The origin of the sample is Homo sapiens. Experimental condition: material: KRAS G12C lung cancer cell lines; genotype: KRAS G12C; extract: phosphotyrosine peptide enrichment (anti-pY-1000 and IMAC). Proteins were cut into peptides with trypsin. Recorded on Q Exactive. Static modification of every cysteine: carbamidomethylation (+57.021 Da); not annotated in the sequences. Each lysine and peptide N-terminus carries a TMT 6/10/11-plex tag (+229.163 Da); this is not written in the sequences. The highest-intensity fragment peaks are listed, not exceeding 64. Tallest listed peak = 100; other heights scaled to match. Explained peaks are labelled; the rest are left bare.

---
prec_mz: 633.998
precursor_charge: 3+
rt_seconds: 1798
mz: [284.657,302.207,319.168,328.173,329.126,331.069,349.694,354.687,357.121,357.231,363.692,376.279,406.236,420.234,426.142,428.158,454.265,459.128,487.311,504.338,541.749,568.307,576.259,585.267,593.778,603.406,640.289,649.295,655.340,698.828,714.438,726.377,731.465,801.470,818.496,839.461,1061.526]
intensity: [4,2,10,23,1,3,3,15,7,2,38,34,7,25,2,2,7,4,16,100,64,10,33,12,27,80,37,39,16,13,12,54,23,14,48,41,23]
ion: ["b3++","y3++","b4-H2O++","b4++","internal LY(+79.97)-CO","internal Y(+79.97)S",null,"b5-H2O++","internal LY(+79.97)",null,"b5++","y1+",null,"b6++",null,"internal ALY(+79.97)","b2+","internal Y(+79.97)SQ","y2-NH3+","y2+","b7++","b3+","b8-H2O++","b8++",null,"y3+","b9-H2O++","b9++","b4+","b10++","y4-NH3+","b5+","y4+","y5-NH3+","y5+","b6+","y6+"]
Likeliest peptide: SHNSALY(+79.97)SQVQK, 99%
PTMs: phosphorylation on Y7; Cleavages seen: 10 of 11; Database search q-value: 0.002; Stretches of unproven order: S1-H2